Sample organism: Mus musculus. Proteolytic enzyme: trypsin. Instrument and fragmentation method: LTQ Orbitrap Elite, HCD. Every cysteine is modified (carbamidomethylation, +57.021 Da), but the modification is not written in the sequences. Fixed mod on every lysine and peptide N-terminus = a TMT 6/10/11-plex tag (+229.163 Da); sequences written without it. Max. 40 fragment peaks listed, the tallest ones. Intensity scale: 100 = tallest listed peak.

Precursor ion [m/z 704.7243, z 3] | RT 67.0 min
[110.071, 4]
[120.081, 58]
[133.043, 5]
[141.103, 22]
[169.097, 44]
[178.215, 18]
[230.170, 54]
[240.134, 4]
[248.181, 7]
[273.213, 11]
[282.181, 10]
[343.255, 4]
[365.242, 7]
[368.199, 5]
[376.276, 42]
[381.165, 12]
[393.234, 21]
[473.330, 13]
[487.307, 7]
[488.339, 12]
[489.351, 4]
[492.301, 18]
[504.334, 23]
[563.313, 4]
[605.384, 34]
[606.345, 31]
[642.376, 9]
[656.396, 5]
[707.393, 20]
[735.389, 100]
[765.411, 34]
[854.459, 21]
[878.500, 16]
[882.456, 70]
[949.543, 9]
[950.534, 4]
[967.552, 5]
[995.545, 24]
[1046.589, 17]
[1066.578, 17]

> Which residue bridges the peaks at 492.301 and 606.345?
Observed difference: 114.044. Matching residue: asparagine (N). Residue mass: 114.043.

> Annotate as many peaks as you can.
- b4, 735.389
- b5, 882.456
- immonium F, 120.081
- intact tag, 230.170
- internal AP, 169.097
- y1, 376.276
- y3, 605.384
- y4, 765.411
- b3, 606.345
- b6, 995.545
- y2, 504.334
- internal AP-CO, 141.103
- a5, 854.459
- b1, 393.234
- a4, 707.393
- b2, 492.301
- y7, 1046.589
- b7, 1066.578
- y5, 878.500
- internal LAP, 282.181
- y6, 949.543
- y2-NH3, 487.307
- a1, 365.242
- a6, 967.552
- immonium C(cam), 133.043
- internal APA, 240.134

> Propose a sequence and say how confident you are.
YVNEFLAPALCTQK
P(correct): 99%

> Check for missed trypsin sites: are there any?
The peptide contains none.

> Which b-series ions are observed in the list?
b1, b2, b3, b4, b5, b6 and b7.

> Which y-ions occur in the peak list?
y1, y2, y3, y4, y5, y6 and y7.